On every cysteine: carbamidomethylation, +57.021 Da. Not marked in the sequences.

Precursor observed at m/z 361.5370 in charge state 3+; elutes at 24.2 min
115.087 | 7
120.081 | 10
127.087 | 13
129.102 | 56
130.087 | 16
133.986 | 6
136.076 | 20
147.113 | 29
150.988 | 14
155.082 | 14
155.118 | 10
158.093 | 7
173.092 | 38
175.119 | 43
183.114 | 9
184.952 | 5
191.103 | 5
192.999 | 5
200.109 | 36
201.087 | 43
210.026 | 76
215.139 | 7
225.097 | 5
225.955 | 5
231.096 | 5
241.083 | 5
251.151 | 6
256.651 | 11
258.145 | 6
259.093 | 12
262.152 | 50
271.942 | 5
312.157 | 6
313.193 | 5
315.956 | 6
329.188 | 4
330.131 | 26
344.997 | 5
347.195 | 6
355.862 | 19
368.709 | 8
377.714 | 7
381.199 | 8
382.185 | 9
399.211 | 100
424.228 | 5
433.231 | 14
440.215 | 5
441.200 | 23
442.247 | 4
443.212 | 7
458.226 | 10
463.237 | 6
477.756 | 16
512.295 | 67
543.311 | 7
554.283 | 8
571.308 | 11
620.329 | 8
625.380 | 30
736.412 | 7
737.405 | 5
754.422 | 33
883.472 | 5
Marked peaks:
158.093 → y1-NH3+
173.092 → int(AE-CO)
175.119 → y1+
183.114 → b2-NH3+
191.103 → y3-H2O++
200.109 → y3++
201.087 → int(AE)
225.097 → int(HS)
231.096 → int(EE-CO)
241.083 → int(EE-H2O)
251.151 → int(LH)
256.651 → y4++
259.093 → int(EE)
262.152 → y2+
312.157 → b3-NH3+
313.193 → y5++
330.131 → int(AEE)
355.862 → prec-NH3+++
368.709 → y6-H2O++
377.714 → y6++
381.199 → y3-H2O+
382.185 → y3-NH3+
399.211 → y3+
433.231 → y7-H2O++
440.215 → b4-H2O+
441.200 → b4-NH3+
443.212 → int(AEEI)
458.226 → b4+
477.756 → y8++
512.295 → y4+
543.311 → a5+
554.283 → b5-NH3+
571.308 → b5+
625.380 → y5+
736.412 → y6-H2O+
754.422 → y6+
883.472 → y7+
Peptide: KAEEILHSR
Probability: 99%
Other candidates: -
Modified residues: none | Formula: C46H79N15O15 | Mass error: +1.1 ppm | Bond coverage: 8 of 8 | Protein: Aspartate aminotransferase (732869, Q1HQC7)

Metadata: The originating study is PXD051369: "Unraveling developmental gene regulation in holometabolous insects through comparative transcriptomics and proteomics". The sample material stems from Bombyx mori. Experimental condition: material: whole animal; time: pupa, day 3 post-pupation; stage: pupa. The proteins had been digested by trypsin. MS2 spectra: HCD, acquired on Orbitrap Exploris 480.